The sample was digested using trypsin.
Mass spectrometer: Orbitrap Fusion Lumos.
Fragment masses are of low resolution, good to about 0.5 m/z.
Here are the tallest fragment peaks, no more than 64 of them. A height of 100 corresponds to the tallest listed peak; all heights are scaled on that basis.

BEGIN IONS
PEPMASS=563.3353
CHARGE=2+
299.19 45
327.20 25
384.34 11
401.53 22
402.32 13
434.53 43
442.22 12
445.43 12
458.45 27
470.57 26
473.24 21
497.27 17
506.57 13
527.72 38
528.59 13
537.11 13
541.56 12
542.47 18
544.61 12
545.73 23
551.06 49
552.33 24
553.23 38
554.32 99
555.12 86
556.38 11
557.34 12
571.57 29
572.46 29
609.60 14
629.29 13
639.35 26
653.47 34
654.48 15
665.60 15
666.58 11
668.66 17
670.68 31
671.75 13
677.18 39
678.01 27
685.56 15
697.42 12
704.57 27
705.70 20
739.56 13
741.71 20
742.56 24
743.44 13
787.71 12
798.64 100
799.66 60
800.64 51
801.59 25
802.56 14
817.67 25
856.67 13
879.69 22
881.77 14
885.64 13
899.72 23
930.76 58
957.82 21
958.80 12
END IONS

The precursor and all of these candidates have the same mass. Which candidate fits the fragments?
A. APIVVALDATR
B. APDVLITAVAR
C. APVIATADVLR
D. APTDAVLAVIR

Option D.

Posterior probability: 99%
Assigned peaks:
y4	458.45
parent-H2O(2+)	554.32
y5	571.57
b7	668.66
y6	670.68
y6+i	671.75
b8	739.56
y7	741.71
y8	856.67
y9	957.82
y9+i	958.80